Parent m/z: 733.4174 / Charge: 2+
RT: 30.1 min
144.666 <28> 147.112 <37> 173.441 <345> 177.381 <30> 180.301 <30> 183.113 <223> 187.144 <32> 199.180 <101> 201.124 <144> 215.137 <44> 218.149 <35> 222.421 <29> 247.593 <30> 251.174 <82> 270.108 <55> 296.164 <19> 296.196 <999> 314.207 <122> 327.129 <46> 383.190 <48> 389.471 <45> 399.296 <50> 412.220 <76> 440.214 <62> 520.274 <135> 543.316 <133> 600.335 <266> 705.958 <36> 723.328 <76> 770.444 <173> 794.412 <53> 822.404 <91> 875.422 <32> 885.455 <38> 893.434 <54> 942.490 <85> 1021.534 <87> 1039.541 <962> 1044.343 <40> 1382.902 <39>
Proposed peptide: VTLIPGDGIGPEVAK (0.99)
Modifications: none; Chemical formula: C66H112N16O21; Share of listed intensity explained: 74%; Bond coverage: 10 of 14; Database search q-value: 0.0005; Protein's organism: Clostridioides difficile; Measured neutral mass: 1464.820 Da
Ions assigned:
147.11: y1
183.11: b2-H2O
187.14: internal TL-CO
201.12: b2
215.14: internal TL
218.15: y2
270.11: internal PGD
296.20: b3-H2O
314.21: b3
327.13: internal PGDG
383.19: internal IPGD
440.21: internal PGDGI
520.27: y11++
543.32: y5
600.34: y6
770.44: y8
885.46: y9
942.49: y10
1021.53: y11-H2O
1039.54: y11

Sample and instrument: This sample is of Clostridioides difficile 630 origin. Experimental condition: strain: 630; material: cell lysate; extract: RNA-bait pull-down eluate (streptavidin beads). Digestion of the proteins employed trypsin. Acquisition: HCD on Orbitrap Fusion.